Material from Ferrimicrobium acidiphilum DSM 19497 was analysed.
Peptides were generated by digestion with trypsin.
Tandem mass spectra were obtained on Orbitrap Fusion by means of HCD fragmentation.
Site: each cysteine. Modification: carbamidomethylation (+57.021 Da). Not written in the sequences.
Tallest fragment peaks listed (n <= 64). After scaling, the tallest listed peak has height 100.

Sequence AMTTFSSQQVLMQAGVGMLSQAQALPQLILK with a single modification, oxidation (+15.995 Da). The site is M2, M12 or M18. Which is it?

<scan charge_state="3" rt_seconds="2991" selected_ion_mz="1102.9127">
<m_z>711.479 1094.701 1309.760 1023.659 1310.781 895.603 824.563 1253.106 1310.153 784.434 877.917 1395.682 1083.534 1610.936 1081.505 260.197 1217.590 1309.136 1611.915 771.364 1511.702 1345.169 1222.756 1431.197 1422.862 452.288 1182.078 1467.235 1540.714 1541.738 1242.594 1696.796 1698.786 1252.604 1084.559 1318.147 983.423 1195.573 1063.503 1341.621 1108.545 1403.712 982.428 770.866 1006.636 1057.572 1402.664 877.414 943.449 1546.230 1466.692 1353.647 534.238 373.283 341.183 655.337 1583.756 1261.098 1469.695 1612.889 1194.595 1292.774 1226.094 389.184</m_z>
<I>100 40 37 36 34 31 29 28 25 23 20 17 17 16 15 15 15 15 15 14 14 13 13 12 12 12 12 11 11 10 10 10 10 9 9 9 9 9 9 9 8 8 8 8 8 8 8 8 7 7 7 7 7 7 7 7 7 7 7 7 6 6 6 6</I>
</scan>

Localized to M12: AMTTFSSQQVLM[+15.9949]QAGVGMLSQAQALPQLILK. b14 at 1540.714, y15 at 1610.936 and b16 at 1696.796: consistent with M12, not with M18. Looking at b9 at 982.428, b10 at 1081.505 and b11 at 1194.595, the match is with M12, not with M2.

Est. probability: 99%
Identified fragments: 260.197 = y2, 373.283 = y3, 711.479 = y6, 824.563 = y7, 895.603 = y8, 1023.659 = y9, 1094.701 = y10, 1222.756 = y11, 1422.862 = y13, 1610.936 = y15, 982.428 = b9, 1081.505 = b10, 1194.595 = b11, 1341.621 = b12, 1469.695 = b13, 1540.714 = b14, 1696.796 = b16, 1006.636 = y9-NH3, 1292.774 = y12-NH3, 534.238 = b5-H2O, 1063.503 = b10-H2O, 389.184 = int. LM[+15.9949]Q, 452.288 = int. LPQL, 983.423 = b9 isotope